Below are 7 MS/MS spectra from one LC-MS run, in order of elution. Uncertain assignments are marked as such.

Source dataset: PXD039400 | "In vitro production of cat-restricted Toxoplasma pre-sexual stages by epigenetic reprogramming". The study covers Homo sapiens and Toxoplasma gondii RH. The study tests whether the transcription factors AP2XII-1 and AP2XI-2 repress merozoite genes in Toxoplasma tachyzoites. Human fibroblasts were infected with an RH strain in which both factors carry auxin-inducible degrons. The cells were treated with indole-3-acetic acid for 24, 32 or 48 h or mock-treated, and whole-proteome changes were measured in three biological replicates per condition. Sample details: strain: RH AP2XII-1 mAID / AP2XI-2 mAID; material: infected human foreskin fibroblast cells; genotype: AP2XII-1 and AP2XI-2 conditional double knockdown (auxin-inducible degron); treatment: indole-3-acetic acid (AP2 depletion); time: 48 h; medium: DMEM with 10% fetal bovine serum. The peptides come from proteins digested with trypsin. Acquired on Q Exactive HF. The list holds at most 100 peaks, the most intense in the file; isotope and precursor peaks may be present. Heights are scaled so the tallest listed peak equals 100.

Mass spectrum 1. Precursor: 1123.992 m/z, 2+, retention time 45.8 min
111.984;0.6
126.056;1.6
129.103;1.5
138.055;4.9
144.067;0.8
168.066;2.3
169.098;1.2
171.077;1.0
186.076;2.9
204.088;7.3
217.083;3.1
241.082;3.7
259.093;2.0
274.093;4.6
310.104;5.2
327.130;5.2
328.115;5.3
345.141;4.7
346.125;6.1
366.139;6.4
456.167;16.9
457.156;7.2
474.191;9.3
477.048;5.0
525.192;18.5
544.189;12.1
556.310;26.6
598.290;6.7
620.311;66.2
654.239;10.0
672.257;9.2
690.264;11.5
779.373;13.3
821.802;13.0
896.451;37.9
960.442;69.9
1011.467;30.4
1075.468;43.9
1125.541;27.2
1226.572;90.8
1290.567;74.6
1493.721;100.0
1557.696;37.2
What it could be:
- QSEESEPAVSQN[Deamidated]GGPEPM[Oxidation]TQK (prob. 90%)
Peaks accounted for: 620.311 = y5 | 960.442 = y9 | 1075.468 = y10 | 1290.567 = y12 | 1557.696 = y15 | 779.373 = y15²⁺ | 345.141 = b3 | 474.191 = b4 | 690.264 = b6 | 129.103 = y1-H2O | 556.310 = y5-CH4SO | 896.451 = y9-CH4SO | 1226.572 = y12-CH4SO | 1493.721 = y15-CH4SO | 327.130 = b3-H2O | 328.115 = b3-NH3 | 456.167 = b4-H2O | 457.156 = b4-NH3 | 544.189 = b5-NH3 | 672.257 = b6-H2O | 169.098 = int PA | 217.083 = int SE | 241.082 = int EE-H2O | 259.093 = int EE | 346.125 = int SEE

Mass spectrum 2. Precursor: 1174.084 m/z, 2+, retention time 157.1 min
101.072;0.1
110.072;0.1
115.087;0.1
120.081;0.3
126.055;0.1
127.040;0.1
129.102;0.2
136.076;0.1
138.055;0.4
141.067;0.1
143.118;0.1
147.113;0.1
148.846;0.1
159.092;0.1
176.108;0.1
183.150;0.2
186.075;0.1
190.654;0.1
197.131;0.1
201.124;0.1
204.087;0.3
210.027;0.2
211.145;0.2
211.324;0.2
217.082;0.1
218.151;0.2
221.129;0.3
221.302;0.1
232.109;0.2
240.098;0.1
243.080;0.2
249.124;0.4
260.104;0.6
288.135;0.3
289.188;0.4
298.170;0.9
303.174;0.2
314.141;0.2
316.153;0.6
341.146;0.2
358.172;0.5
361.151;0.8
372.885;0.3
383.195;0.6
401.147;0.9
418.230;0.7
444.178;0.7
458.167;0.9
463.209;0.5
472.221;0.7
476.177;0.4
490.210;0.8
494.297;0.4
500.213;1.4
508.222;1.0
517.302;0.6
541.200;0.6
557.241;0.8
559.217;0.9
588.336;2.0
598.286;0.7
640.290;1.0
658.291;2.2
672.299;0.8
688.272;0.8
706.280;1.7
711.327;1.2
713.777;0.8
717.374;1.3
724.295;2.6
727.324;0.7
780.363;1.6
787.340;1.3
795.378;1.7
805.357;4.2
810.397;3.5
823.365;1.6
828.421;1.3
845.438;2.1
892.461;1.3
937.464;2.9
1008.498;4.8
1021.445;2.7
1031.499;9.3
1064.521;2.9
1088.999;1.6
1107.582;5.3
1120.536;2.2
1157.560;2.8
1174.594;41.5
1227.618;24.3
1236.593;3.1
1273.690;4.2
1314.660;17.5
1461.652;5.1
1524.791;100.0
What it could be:
- FTGW[Oxidation]TDVPLSPVGEQEAVEAAK (prob. 35%)
Peaks accounted for: 147.113 = y1 | 218.151 = y2 | 289.188 = y3 | 418.230 = y4 | 517.302 = y5 | 588.336 = y6 | 717.374 = y7 | 845.438 = y8 | 1031.499 = y10 | 1227.618 = y12 | 1314.660 = y13 | 1524.791 = y15 | 249.124 = b2 | 508.222 = b4 | 724.295 = b6 | 823.365 = b7 | 1120.536 = b10 | 129.102 = y1-H2O | 201.124 = y2-NH3 | 828.421 = y8-NH3 | 288.135 = b3-H2O | 490.210 = b4-H2O | 706.280 = b6-H2O | 805.357 = b7-H2O | 221.129 = a2 | 183.150 = int PL-CO | 197.131 = int VP | 211.145 = int PL | 217.082 = int TD | 232.109 = int GW[Oxidation]-CO | 260.104 = int GW[Oxidation] | 316.153 = int TDV | 361.151 = int TGW[Oxidation] | 383.195 = int PVGE | 476.177 = int GW[Oxidation]TD | 494.297 = int PLSPV | 101.072 = Imm-Q | 120.081 = Imm-F | 159.092 = Imm-W

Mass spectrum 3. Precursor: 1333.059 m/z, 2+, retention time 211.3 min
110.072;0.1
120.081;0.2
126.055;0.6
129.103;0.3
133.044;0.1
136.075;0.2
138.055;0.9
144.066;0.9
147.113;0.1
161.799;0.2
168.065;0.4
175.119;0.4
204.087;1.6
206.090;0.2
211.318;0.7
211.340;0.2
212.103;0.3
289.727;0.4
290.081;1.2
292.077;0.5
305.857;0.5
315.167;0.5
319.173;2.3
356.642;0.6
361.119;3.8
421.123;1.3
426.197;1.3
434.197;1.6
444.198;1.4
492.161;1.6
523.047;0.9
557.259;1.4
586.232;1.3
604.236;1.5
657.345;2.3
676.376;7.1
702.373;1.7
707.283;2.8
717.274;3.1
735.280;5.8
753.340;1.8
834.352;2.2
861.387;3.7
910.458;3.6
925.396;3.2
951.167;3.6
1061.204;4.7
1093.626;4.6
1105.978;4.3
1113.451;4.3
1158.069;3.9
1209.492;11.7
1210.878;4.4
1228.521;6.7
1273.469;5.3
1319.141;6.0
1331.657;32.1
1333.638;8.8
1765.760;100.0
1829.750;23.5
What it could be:
- VMC[Carbamidomethyl]EASGVPTNMIC[Carbamidomethyl]GMAC[Carbamidomethyl]M[Oxidation]LDSGR at M+2 (prob. 80%)
- VMC[Carbamidomethyl]EASGVPTNMIC[Carbamidomethyl]GM[Oxidation]AC[Carbamidomethyl]MLDSGR at M+2 (prob. 10%)
Peaks accounted for, taking the likeliest candidate: 175.119 = y1 | 319.173 = y3 | 434.197 = y4 | 925.396 = y8 | 1113.451 = y10 | 1273.469 = y11 | 1829.750 = y16 | 735.280 = b7 | 834.352 = b8 | 861.387 = y8-CH4SO | 1765.760 = y16-CH4SO | 717.274 = b7-H2O | 707.283 = a7 | 315.167 = int ASGV | 361.119 = int C[Carbamidomethyl]EA | 421.123 = int MC[Carbamidomethyl]E | 492.161 = int MC[Carbamidomethyl]EA | 133.044 = Imm-C(cam)

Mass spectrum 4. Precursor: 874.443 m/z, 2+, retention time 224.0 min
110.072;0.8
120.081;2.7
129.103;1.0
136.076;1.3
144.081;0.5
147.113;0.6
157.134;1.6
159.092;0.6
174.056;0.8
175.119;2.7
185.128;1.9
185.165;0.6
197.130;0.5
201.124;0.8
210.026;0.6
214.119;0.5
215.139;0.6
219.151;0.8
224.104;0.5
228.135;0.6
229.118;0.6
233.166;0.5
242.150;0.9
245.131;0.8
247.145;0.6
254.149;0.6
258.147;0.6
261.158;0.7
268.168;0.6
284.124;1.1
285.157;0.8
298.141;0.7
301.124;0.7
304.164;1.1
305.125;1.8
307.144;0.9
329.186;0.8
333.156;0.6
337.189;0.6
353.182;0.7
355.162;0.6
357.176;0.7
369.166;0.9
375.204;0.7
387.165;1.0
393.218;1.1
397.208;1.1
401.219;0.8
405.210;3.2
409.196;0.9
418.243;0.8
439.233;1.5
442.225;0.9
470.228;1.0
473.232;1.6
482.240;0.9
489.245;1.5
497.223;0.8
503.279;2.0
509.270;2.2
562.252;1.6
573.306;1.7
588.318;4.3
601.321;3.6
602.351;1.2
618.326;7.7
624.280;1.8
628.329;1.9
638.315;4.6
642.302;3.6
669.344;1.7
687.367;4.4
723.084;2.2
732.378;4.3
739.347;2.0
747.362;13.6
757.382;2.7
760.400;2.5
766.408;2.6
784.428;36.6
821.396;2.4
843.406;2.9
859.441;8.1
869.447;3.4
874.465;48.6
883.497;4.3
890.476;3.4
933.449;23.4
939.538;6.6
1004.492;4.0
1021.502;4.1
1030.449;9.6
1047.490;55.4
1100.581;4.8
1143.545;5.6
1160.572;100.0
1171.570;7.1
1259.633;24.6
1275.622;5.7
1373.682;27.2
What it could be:
- AIW[Trp->Kynurenin]NVINWENVTER (prob. 90%)
Peaks accounted for: 175.119 = y1 | 304.164 = y2 | 405.210 = y3 | 618.326 = y5 | 747.362 = y6 | 933.449 = y7 | 1047.490 = y8 | 1160.572 = y9 | 1259.633 = y10 | 1373.682 = y11 | 185.128 = b2 | 375.204 = b3 | 489.245 = b4 | 588.318 = b5 | 1030.449 = y8-NH3 | 1143.545 = y9-NH3 | 157.134 = a2 | 201.124 = int VT | 214.119 = int NV | 228.135 = int IN | 305.125 = int W[Trp->Kynurenin]N | 159.092 = Imm-W

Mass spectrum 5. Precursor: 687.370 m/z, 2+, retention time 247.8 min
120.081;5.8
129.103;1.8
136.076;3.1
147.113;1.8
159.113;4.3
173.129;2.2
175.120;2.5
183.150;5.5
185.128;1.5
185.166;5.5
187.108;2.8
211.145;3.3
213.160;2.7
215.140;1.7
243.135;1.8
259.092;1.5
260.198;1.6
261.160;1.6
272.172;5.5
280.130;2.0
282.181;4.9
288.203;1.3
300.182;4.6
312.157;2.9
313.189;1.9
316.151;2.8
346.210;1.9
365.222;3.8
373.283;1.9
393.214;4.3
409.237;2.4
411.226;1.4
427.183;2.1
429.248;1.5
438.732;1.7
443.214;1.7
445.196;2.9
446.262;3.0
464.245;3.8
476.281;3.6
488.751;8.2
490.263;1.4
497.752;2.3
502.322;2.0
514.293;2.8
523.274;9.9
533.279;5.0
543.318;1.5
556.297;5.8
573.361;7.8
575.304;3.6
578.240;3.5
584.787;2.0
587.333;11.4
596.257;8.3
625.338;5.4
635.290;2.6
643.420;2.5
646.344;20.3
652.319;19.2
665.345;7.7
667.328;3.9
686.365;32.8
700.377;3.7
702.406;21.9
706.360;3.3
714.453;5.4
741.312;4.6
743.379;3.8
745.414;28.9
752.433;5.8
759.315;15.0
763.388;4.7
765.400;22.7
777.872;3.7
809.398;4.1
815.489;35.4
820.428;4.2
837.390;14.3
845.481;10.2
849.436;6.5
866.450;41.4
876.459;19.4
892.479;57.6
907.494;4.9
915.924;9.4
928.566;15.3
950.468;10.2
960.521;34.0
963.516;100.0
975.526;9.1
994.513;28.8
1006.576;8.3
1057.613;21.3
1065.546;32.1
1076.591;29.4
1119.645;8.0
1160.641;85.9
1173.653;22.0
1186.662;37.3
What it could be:
- EAPIAFVAELAS[Formyl]K (prob. 85%)
Peaks accounted for: 147.113 = y1 | 446.262 = y4 | 575.304 = y5 | 646.344 = y6 | 745.414 = y7 | 892.479 = y8 | 963.516 = y9 | 1076.591 = y10 | 1173.653 = y11 | 587.333 = y11²⁺ | 411.226 = b4 | 129.103 = y1-H2O | 316.151 = y3-NH3 | 280.130 = b3-H2O | 393.214 = b4-H2O | 282.181 = int API | 429.248 = int PIAF | 120.081 = Imm-F

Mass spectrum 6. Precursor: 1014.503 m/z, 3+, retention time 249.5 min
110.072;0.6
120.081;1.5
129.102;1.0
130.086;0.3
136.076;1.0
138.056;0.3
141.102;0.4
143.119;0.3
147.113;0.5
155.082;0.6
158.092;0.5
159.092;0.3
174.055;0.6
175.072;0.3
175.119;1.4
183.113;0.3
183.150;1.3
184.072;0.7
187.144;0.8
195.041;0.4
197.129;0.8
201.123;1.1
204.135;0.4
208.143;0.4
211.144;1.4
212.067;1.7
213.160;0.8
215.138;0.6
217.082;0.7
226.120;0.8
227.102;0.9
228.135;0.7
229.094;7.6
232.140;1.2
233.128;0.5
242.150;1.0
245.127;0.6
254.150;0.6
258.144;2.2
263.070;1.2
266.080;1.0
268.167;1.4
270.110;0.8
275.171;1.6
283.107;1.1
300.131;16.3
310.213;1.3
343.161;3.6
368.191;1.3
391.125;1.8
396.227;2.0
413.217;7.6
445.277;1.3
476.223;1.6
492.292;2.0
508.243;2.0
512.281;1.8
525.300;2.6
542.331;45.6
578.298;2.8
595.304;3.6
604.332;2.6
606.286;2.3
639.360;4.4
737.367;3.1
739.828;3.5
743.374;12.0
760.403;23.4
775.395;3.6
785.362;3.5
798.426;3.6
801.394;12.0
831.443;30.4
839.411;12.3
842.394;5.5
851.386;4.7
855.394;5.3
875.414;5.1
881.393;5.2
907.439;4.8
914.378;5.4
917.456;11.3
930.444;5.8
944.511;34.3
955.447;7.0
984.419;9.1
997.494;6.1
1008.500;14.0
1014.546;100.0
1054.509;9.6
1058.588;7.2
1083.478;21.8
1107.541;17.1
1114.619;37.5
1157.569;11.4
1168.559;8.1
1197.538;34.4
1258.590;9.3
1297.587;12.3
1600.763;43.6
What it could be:
- NNAIVGNIGHFDNEVDM[Oxidation]AGLLAW[Dioxidation]PGIQK (prob. 40%)
Peaks accounted for: 147.113 = y1 | 275.171 = y2 | 445.277 = y4 | 542.331 = y5 | 760.403 = y6 | 831.443 = y7 | 944.511 = y8 | 1114.619 = y10 | 229.094 = b2 | 300.131 = b3 | 413.217 = b4 | 512.281 = b5 | 855.394 = b16²⁺ | 129.102 = y1-H2O | 130.086 = y1-NH3 | 258.144 = y2-NH3 | 525.300 = y5-NH3 | 743.374 = y6-NH3 | 212.067 = b2-NH3 | 283.107 = b3-NH3 | 739.828 = b14-NH3²⁺ | 955.447 = b18-H2O²⁺ | 984.419 = b19-NH3²⁺ | 1008.500 = precursor-H2O³⁺ | 155.082 = int PG | 213.160 = int IV | 228.135 = int NI | 242.150 = int IQ | 263.070 = int DM[Oxidation] | 268.167 = int PGI | 343.161 = int NEV | 396.227 = int PGIQ | 110.072 = Imm-H | 120.081 = Imm-F | 159.092 = Imm-W

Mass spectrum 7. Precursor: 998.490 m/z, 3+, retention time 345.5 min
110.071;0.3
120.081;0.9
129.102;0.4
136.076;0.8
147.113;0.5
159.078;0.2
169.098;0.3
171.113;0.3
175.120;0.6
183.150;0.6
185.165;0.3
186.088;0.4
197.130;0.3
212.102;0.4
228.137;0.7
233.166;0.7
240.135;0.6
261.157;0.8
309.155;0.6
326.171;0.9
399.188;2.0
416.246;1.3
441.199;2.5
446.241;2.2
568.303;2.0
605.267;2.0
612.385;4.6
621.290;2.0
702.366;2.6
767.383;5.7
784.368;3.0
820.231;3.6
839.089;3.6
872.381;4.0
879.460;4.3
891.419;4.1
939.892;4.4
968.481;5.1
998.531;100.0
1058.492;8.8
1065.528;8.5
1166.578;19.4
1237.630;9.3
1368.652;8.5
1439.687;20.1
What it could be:
- FLGQGSAYYAPAASAVAMATSFLNDEK[Carbamidomethyl]R (prob. 35%)
Peaks accounted for: 175.120 = y1 | 1065.528 = y8 | 1166.578 = y9 | 1237.630 = y10 | 1368.652 = y11 | 1439.687 = y12 | 968.481 = y18²⁺ | 261.157 = b2 | 446.241 = b4 | 1058.492 = b10 | 233.166 = a2 | 159.078 = int SA | 169.098 = int AP | 171.113 = int LG | 186.088 = int GQ | 240.135 = int APA | 120.081 = Imm-F | 136.076 = Imm-Y